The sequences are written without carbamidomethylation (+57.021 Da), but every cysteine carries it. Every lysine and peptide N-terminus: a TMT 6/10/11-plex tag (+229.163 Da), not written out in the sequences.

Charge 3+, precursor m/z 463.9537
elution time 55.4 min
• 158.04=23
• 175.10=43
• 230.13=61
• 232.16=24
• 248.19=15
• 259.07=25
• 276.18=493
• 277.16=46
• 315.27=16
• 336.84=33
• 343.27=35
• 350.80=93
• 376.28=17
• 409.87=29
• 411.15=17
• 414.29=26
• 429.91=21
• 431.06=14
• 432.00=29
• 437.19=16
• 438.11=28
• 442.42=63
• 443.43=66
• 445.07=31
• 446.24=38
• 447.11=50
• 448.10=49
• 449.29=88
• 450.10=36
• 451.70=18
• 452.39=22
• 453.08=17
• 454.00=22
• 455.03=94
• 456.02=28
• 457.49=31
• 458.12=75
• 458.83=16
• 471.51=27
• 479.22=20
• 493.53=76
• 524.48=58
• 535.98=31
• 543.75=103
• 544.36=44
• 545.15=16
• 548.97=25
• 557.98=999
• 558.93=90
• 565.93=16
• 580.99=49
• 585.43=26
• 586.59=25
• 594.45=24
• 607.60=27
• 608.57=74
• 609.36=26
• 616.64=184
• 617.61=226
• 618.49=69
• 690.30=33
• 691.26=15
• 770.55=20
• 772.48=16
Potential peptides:
* IKPSTETR (95%)
Explained intensity: 42%
Precursor neutral mass: 1388.839 Da
Assignments: 175.10 (y(1)); 276.18 (y(2)); 343.27 (b(1)); 350.80 (b(2)++); 524.48 (y(7)++); 557.98 (b(6)++); 690.30 (y(6)); 691.26 (y(6) 13C)

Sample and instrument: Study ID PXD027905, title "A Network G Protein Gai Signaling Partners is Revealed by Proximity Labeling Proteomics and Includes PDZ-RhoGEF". In terms of species, the sample is from Homo sapiens. Cleaved with trypsin. Measured on Orbitrap Fusion (CID). The fragment scans are low resolution (about ±0.5 m/z).